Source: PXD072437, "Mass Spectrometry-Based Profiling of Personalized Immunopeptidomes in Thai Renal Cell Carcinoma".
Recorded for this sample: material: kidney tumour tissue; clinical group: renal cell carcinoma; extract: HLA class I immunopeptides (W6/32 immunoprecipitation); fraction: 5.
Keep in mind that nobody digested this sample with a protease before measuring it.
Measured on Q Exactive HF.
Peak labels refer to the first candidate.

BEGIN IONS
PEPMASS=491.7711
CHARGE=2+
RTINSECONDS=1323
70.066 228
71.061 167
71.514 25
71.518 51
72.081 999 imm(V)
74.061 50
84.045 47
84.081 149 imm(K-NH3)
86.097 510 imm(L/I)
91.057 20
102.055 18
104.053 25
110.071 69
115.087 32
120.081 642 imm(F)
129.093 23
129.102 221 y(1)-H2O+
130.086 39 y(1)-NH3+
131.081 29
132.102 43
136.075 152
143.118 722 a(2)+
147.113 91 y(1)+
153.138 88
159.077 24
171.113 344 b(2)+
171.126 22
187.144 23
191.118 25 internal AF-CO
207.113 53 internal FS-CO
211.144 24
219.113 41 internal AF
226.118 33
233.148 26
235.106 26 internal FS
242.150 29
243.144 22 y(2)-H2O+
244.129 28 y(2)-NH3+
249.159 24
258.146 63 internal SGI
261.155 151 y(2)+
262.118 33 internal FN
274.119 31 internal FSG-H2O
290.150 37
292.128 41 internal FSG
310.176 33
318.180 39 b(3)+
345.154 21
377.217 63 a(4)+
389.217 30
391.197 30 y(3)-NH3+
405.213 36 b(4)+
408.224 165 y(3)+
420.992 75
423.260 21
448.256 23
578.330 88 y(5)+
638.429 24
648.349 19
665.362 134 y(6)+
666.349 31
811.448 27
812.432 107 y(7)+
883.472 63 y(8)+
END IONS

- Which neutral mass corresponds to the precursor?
  981.528 Da. Working: subtract the proton mass 1.00728 from the m/z, then multiply by 2.

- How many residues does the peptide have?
  Peptide length = 9 residues.

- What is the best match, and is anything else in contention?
  1) VAFSGIFNK - secure, 99%

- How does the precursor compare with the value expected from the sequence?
  The error is -0.7 ppm, given a calculated m/z of 491.7715.

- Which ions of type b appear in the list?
  b2, b3 and b4.

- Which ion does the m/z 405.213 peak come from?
  m/z 405.213 = b(4)+; the first 4 residues (VAFS), charge 1+.

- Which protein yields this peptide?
  Serine protease inhibitor Kazal-type 13 (SPINK13, Q1W4C9), residues 20 to 28.